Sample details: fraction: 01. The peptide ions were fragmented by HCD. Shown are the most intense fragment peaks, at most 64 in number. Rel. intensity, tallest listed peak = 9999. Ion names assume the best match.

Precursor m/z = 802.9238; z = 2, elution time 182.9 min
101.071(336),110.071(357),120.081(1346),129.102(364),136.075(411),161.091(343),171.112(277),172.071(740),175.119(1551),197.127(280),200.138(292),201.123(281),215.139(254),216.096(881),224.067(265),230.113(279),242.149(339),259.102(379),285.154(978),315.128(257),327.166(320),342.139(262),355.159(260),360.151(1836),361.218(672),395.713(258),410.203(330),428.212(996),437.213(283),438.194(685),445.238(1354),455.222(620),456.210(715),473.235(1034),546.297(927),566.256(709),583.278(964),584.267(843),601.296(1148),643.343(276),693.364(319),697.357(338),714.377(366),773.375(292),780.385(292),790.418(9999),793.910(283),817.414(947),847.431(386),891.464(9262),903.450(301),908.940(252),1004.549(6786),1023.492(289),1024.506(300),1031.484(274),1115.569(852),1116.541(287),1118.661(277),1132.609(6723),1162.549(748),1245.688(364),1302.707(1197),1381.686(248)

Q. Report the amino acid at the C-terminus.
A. Residue: arginine (R).

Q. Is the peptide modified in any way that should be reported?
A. No reportable modification.

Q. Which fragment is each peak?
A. 790.42 [y7], 891.46 [y8], 1004.55 [y9], 1132.61 [y10], 360.15 [b4], 175.12 [y1], 445.24 [a5], 120.08 [Imm-F], 1302.71 [y12], 601.30 [b6], 473.24 [b5], 285.15 [int NGL], 583.28 [b6-H2O], 546.30 [y5], 216.10 [int QS], 1115.57 [y10-NH3], 584.27 [b6-NH3], 172.07 [int NG], 456.21 [b5-NH3], 361.22 [y3], 455.22 [b5-H2O], 259.10 [int SNG], 714.38 [b7], 1245.69 [y11], 161.09 [a2], 242.15 [int LQ], 697.36 [b7-NH3], 101.07 [Imm-Q], 693.36 [y6], 793.91 [precursor-H2O²⁺], 197.13 [int IT-H2O], 171.11 [int GL], 643.34 [y12-NH3²⁺], 342.14 [b4-H2O], 395.71 [y7²⁺], 215.14 [int IT]

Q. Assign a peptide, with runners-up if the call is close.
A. TSNGLQITPFGQSVR (99%)

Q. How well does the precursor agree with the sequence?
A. Calculated m/z 802.9232 implies an error of +0.8 ppm.

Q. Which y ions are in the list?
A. y1, y3, y5, y6, y7, y8, y9, y10, y11 and y12.